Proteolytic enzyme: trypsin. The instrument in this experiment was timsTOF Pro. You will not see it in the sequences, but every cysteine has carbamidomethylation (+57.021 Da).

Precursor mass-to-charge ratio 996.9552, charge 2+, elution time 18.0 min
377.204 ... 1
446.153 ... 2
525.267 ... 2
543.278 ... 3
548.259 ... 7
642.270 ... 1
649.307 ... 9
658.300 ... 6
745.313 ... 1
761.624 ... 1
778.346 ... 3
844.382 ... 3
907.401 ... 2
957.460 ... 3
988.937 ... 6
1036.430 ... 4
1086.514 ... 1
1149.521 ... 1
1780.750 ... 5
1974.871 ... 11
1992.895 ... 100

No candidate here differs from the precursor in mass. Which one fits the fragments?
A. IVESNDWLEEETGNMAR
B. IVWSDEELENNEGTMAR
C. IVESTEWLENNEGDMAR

IVESNDWLEEETGNMAR, choice A.

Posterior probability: 99%
Annotated peaks:
ion	m/z
y3	377.204
internal ESND	446.153
b5-H2O	525.267
b5	543.278
y5	548.259
y6	649.307
b6	658.300
y7	778.346
b7	844.382
y8	907.401
b8	957.460
y9	1036.430
b9	1086.514
y10	1149.521
y15	1780.750
parent	1992.895